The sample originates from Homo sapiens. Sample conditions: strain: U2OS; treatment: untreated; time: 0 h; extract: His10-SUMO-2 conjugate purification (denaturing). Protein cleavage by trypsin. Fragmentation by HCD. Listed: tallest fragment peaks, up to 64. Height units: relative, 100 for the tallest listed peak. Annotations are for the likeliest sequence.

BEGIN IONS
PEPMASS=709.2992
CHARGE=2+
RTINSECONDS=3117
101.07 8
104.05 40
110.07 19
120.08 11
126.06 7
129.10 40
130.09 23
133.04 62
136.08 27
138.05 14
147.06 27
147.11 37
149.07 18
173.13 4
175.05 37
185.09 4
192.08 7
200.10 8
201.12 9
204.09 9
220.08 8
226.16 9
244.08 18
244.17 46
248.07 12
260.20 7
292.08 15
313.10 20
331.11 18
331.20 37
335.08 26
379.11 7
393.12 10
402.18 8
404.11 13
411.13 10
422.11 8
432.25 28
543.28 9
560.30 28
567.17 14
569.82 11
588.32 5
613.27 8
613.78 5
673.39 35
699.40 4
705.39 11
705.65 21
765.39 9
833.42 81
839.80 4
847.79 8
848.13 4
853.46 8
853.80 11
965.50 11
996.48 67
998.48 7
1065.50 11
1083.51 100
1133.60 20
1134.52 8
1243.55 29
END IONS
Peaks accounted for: Imm-Q (101.07) | Imm-M (104.05) | y1-H2O (129.10) | y1-NH3 (130.09) | Imm-C(cam) (133.04) | Imm-Y (136.08) | a1 (147.06) | y1 (147.11) | b1 (175.05) | internal SP (185.09) | internal C(+57.02)S-CO (220.08) | y2-H2O (226.16) | y2 (244.17) | internal C(+57.02)S (248.07) | y3 (331.20) | b2 (335.08) | internal C(+57.02)SY-H2O (393.12) | internal C(+57.02)LQ (402.18) | b3-H2O (404.11) | internal C(+57.02)SY (411.13) | b3 (422.11) | y4 (432.25) | y5-NH3 (543.28) | y5 (560.30) | b4-H2O (567.17) | y10-H2O 2+ (613.27) | y6 (673.39) | y7 (833.42) | y8 (996.48) | y9-H2O (1065.50) | y9 (1083.51) | y10 (1243.55)
Proposed sequence: (+43.01)-MC(+57.02)SYC(+57.02)LQTSPK
Certainty: 99%
Also possible: none
Modified residues: carbamylation on the N-terminus, carbamidomethylation on C2 and carbamidomethylation on C5
Mass error: +0.2 ppm
Source protein: Zinc finger MYM-type protein 4 (ZMYM4, Q5VZL5)
Taxon: Homo sapiens
Measured neutral mass: 1416.584 Da
Residues the ladder does not order: none